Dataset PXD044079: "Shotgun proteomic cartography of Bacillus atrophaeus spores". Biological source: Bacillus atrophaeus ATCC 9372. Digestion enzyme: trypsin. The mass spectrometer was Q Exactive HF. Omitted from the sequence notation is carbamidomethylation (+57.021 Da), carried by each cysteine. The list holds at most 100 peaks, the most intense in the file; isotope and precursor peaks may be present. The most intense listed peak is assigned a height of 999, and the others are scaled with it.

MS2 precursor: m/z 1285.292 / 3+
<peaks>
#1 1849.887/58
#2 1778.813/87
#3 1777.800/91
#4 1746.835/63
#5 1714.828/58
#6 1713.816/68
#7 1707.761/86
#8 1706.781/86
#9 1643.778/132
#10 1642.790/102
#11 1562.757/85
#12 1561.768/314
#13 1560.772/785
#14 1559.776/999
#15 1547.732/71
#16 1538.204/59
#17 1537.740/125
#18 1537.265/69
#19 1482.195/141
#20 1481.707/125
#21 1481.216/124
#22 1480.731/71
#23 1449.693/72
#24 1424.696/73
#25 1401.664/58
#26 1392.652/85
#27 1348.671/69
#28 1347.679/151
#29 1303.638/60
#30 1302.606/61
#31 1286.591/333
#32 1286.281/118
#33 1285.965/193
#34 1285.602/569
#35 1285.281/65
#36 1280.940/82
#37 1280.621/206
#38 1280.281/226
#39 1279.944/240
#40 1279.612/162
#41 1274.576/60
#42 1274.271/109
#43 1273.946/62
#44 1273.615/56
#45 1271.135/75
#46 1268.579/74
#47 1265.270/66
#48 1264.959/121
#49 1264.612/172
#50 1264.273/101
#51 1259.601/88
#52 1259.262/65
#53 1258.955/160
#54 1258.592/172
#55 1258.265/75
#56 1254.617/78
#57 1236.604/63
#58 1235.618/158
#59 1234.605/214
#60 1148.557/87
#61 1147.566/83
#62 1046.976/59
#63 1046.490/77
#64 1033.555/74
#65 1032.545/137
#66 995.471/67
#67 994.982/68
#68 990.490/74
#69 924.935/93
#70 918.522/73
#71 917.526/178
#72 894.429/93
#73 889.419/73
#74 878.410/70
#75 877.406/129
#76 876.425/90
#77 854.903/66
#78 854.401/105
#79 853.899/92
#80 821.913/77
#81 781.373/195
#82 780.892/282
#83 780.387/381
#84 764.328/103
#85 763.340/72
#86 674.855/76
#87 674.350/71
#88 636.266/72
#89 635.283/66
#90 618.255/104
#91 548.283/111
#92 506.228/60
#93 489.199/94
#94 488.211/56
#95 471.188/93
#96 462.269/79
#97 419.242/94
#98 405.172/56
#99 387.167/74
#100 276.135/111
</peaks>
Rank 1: QFETFQILNEKGEVVNEAAM[Oxidation]PDLSDDQLKELMR [near certain, 99%]
Theoretical neutral mass: 3852.8550 Da | Intensity explained: 57% | Cleavages seen: 18 of 32 | Protein: Pyruvate dehydrogenase E1 component subunit alpha (BATR1942_05060, A0ABN3Z841) | Organism: Bacillus atrophaeus | Neutral mass: 3852.854 Da | Residues the ladder does not order: Q1-F2, F5-Q6, L8-E10, K11-V15, N16-E17, P21-D22, Q27-K29, L31-R33
Peaks accounted for: 276.135 -> b2+, 387.167 -> b3-H2O+, 405.172 -> b3+, 419.242 -> y3+, 488.211 -> b4-H2O+, 489.199 -> b4-NH3+, 506.228 -> b4+, 548.283 -> y4+, 635.283 -> b5-H2O+, 636.266 -> b5-NH3+, 674.350 -> y11++, 674.855 -> y11++ isotope, 763.340 -> b6-H2O+, 764.328 -> b6-NH3+, 780.387 -> y13++, 780.892 -> y13++ isotope, 853.899 -> y14++, 854.401 -> y14++ isotope, 854.903 -> y14++ 2nd isotope, 876.425 -> b7-H2O+, 877.406 -> b7-NH3+, 878.410 -> b7-NH3+ isotope, 889.419 -> y15++, 894.429 -> b7+, 917.526 -> y7+, 918.522 -> y7+ isotope, 924.935 -> y16++, 990.490 -> b8-NH3+, 994.982 -> b17-NH3++, 1032.545 -> y8+, 1033.555 -> y8+ isotope, 1046.490 -> y18++, 1147.566 -> y9+, 1234.605 -> y10+, 1235.618 -> y10+ isotope, 1279.612 -> parent-NH3+++, 1279.944 -> parent-NH3+++ isotope, 1280.281 -> parent-NH3+++ 2nd isotope, 1280.621 -> parent-NH3+++ 3rd isotope, 1285.281 -> parent+++, 1302.606 -> y23++, 1347.679 -> y11+, 1348.671 -> y11+ isotope, 1480.731 -> y26++, 1537.265 -> y27++, 1547.732 -> b13-NH3+, 1559.776 -> y13+, 1560.772 -> y13+ isotope, 1561.768 -> y13+ 2nd isotope, 1706.781 -> y14+